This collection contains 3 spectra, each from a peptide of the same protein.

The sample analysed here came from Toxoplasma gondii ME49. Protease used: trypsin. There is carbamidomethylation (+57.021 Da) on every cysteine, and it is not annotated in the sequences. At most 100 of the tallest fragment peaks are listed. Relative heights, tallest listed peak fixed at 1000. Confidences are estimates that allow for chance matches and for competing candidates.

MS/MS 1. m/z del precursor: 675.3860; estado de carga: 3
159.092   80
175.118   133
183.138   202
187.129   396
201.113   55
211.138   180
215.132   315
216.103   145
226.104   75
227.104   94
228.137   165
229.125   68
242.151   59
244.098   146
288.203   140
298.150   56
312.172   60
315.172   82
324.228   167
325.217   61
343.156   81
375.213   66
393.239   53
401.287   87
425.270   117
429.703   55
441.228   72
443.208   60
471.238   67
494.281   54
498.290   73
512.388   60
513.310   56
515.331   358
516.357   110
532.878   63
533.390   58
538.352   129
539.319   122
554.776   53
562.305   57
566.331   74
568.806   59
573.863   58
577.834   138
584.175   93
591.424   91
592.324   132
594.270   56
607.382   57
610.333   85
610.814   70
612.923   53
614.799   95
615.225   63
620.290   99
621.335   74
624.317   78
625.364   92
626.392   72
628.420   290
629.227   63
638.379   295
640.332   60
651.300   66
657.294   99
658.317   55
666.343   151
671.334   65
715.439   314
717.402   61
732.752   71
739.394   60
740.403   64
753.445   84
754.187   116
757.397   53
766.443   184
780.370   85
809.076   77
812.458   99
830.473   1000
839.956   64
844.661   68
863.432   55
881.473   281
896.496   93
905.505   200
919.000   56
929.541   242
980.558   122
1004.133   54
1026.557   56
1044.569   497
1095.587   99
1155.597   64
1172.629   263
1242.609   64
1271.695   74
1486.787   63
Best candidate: LTPLLSQVQDVDSLNILR
ID confidence: 99%
Interpreted peaks: 175.118: y1, 288.203: y2, 324.228: internal-PLL, 401.287: y3, 425.270: b4, 515.331: y4, 538.352: b5, 539.319: internal-PLLSQ, 607.382: b6-18, 628.420: y5, 715.439: y6, 753.445: b7, 812.458: y7-18, 830.473: y7, 896.496: y16-18^2, 905.505: y16^2, 929.541: y8, 1026.557: y9-18, 1044.569: y9, 1155.597: y10-17, 1172.629: y10, 1271.695: y11, 1486.787: y13

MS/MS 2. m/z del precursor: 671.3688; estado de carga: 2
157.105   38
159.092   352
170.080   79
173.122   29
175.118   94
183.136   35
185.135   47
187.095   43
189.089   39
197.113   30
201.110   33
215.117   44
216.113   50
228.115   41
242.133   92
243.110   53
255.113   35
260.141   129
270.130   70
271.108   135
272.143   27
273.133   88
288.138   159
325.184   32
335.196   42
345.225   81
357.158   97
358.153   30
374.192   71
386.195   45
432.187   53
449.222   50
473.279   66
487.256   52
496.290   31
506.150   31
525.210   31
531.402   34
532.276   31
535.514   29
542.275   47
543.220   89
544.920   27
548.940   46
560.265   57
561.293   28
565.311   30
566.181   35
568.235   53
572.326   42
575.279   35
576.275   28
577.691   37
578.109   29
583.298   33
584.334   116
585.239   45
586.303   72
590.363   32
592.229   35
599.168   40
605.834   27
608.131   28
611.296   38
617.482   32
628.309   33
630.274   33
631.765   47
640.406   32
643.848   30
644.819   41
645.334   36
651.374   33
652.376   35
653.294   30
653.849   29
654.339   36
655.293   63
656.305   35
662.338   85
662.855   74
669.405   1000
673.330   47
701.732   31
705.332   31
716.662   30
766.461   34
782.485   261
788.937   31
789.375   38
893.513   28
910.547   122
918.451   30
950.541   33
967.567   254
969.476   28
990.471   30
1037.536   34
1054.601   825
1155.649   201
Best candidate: WTSGQLPVQGLR
ID confidence: 99%
Interpreted peaks: 159.092: Imm-W, 175.118: y1, 260.141: a2, 325.184: internal-PVQ, 345.225: y3, 357.158: b3-18, 432.187: b4, 473.279: y4, 543.220: b5-17, 645.334: a6, 652.376: y6-17, 656.305: b6-17, 662.855: p-17^2, 669.405: y6, 673.330: b6, 782.485: y7, 893.513: y8-17, 910.547: y8, 950.541: y9-17, 967.567: y9, 1054.601: y10, 1155.649: y11

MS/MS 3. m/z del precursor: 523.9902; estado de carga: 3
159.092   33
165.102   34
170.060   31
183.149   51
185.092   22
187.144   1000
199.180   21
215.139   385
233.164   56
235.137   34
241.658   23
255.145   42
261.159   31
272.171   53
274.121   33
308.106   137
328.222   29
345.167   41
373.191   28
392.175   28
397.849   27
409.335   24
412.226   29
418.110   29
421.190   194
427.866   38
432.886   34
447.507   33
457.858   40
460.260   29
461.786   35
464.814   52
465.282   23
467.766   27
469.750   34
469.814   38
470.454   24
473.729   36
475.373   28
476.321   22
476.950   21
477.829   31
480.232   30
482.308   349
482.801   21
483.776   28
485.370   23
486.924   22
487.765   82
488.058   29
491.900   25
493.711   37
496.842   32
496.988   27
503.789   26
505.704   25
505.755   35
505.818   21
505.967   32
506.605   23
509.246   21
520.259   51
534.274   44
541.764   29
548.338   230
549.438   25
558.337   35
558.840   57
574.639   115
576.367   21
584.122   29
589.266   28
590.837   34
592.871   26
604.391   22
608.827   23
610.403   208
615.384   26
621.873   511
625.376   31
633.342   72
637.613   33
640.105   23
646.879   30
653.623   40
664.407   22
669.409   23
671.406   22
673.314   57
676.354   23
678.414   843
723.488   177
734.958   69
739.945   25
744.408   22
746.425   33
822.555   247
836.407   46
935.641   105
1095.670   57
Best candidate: TLLFCLVLKPLPR
ID confidence: 99%
Interpreted peaks: 187.144: a2, 215.139: b2, 233.164: internal-LF-28, 241.658: y4^2, 255.145: y2-17, 261.159: internal-LF, 272.171: y2, 274.121: internal-CL, 308.106: internal-FC, 328.222: b3, 373.191: internal-CLV, 421.190: internal-LFC, 465.282: y4-17, 482.308: y4, 520.259: internal-FCLV, 534.274: internal-LLFC, 548.338: y9^2, 610.403: y5, 621.873: y10^2, 678.414: y11^2, 723.488: y6, 734.958: y12^2, 822.555: y7, 935.641: y8, 1095.670: y9

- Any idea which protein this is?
  Uncharacterized protein (TGME49_314700, S8G2N0).

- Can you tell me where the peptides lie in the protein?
  TLLFCLVLKPLPR (422-434), LTPLLSQVQDVDSLNILR (1082-1099), WTSGQLPVQGLR (1157-1168).

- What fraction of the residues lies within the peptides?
  3% (43 of 1237 residues).